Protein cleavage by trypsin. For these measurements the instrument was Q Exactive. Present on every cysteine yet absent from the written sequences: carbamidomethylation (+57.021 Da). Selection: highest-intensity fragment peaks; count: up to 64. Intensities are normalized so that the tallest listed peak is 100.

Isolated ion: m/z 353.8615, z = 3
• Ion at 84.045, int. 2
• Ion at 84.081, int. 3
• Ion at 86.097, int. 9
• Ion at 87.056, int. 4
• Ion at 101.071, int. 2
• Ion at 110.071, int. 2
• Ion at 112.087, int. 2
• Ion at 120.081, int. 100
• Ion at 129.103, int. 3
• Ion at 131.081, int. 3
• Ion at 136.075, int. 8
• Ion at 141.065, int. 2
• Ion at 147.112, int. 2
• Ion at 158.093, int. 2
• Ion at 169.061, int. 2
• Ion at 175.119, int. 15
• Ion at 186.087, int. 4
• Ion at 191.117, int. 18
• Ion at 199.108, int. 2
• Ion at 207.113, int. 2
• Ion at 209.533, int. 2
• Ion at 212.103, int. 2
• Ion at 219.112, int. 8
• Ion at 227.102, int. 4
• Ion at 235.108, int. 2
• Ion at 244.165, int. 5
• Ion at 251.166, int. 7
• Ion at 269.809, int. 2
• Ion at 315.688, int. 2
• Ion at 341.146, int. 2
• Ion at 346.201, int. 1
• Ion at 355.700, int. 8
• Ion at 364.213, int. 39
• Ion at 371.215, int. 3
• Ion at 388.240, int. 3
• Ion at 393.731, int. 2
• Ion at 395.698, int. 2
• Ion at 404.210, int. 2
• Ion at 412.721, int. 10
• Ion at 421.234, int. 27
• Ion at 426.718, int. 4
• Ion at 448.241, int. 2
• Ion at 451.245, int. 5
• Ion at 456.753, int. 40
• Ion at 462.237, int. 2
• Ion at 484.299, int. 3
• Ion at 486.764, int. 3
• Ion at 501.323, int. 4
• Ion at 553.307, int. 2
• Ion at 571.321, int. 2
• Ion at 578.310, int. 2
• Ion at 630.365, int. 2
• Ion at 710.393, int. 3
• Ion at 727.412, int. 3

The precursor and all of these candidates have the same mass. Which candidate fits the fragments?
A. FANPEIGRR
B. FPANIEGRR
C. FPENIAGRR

A
Compare the matched b and y ions: 11 for A, 5 for B and 3 for C.

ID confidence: 99%
Ion assignments: y1 +R = 175.119, y3 +GR = 388.240, y4 +I = 501.323, y4²⁺ = 251.166, y5 +E = 630.365, y5²⁺ = 315.688, y6 +P = 727.412, y6²⁺ = 364.213, y7²⁺ +N = 421.234, y8²⁺ +A = 456.753, b2 +FA = 219.112, y1-NH3 = 158.093, y3-NH3 = 371.215, y4-NH3 = 484.299, y6-NH3 = 710.393, y6-NH3²⁺ = 355.700, y7-NH3²⁺ = 412.721, y8-NH3²⁺ = 448.241, a2 = 191.117, AN internal = 186.087, PE-CO internal = 199.108, NP internal = 212.103, PE internal = 227.102, NPE internal = 341.146, PEIGR internal = 553.307, immonium E-H2O = 84.045, immonium L/I = 86.097, immonium N = 87.056, immonium R-NH3 = 112.087, immonium F = 120.081